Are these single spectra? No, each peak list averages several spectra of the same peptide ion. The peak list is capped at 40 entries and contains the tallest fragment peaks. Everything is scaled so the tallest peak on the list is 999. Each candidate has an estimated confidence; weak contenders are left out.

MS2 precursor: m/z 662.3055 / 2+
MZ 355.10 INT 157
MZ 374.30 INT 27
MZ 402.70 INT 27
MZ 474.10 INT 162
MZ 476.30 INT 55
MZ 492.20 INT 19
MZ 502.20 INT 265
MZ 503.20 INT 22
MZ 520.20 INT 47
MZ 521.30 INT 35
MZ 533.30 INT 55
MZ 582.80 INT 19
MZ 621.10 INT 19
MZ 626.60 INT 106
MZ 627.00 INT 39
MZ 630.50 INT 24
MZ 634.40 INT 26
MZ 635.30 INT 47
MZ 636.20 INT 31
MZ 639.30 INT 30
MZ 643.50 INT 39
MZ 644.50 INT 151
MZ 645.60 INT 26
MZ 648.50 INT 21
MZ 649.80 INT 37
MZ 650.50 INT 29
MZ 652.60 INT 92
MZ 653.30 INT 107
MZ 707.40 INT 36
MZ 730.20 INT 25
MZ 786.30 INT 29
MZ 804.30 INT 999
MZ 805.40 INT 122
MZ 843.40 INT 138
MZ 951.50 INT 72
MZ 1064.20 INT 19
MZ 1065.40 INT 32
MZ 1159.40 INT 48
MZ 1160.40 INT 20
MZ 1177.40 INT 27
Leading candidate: EENFPWM[Oxidation]NIK, confident
Matched intensity: 65%; Source protein: 3-isopropylmalate dehydratase (leu2, O14289); Location: 728-737; Organism: Schizosaccharomyces pombe; Order not shown by the fragments: N8-K10
Assigned peaks:
b3-H2O	355.10
y3	374.30
y6++	402.70
y7++	476.30
a4	492.20
b4-H2O	502.20
b4	520.20
y4	521.30
y8++	533.30
precursor-H2O++	653.30
y5	707.40
b6-NH3	786.30
y6	804.30
y6 M+1	805.40
y7	951.50
y8	1065.40
b9-H2O	1159.40

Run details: Organism(s): Schizosaccharomyces pombe. Fragmentation was done with CID. MS2 resolution: low (0.5 m/z tolerance).